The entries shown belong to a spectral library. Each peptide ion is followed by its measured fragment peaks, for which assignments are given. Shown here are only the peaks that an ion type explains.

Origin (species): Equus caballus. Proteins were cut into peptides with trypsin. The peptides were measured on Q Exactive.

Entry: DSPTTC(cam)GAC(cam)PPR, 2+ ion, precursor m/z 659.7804
{171.11, 75%} [PT-CO internal]
{175.12, 86%} [y1]
{181.10, 34%} [PT-H2O internal]
{199.11, 43%} [PT internal]
{272.17, 17%} [y2]
{352.20, 66%} [y3-NH3]
{369.22, 90%} [y3]
{657.31, 93%} [y6]
{817.34, 100%} [y7]
{918.40, 90%} [y8]
{1019.44, 46%} [y9]
Est. probability: 0.99

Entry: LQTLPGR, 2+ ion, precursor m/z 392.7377
{155.08, 5%} [PG internal]
{157.11, 3%} [y1-H2O]
{158.09, 9%} [y1-NH3]
{175.12, 41%} [y1]
{187.14, 6%} [TL-CO internal]
{197.13, 6%} [TL-H2O internal]
{214.15, 2%} [a2]
{215.11, 5%} [y2-NH3]
{215.14, 4%} [TL internal]
{225.12, 18%} [b2-NH3]
{232.14, 6%} [y2]
{242.15, 20%} [b2]
{311.18, 3%} [y3-H2O]
{312.17, 46%} [y3-NH3]
{325.19, 6%} [b3-H2O]
{329.19, 69%} [y3]
{343.20, 3%} [b3]
{425.25, 2%} [y4-NH3]
{442.28, 20%} [y4]
{525.31, 4%} [y5-H2O]
{543.33, 100%} [y5]
{653.37, 7%} [y6-H2O]
{654.36, 20%} [y6-NH3]
{671.38, 10%} [y6]
Est. probability: 0.99

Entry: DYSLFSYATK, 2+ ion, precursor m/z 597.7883
{130.09, 8%} [y1-NH3]
{136.08, 50%} [imm. Y]
{147.11, 13%} [y1]
{173.09, 3%} [AT internal]
{173.13, 17%} [SL-CO internal]
{183.11, 2%} [SL-H2O internal]
{201.12, 30%} [SL internal]
{207.11, 4%} [FS-CO internal]
{230.15, 4%} [y2-H2O]
{235.11, 6%} [FS internal]
{248.16, 11%} [y2]
{251.10, 100%} [a2]
{261.09, 2%} [b2-H2O]
{279.10, 13%} [b2]
{318.15, 2%} [YAT-H2O internal]
{319.20, 11%} [y3]
{322.14, 3%} [SYA internal]
{330.18, 2%} [SLF-H2O internal]
{336.16, 2%} [YAT internal]
{348.12, 18%} [b3-H2O]
{348.19, 3%} [SLF internal]
{366.13, 5%} [b3]
{380.16, 5%} [FSY-H2O internal]
{398.17, 3%} [FSY internal]
{435.23, 2%} [SLFS internal]
{469.21, 2%} [FSYA internal]
{482.26, 6%} [y4]
{569.29, 9%} [y5]
{698.35, 2%} [y6-H2O]
{716.36, 12%} [y6]
{829.45, 4%} [y7]
{916.48, 8%} [y8]
Est. probability: 0.99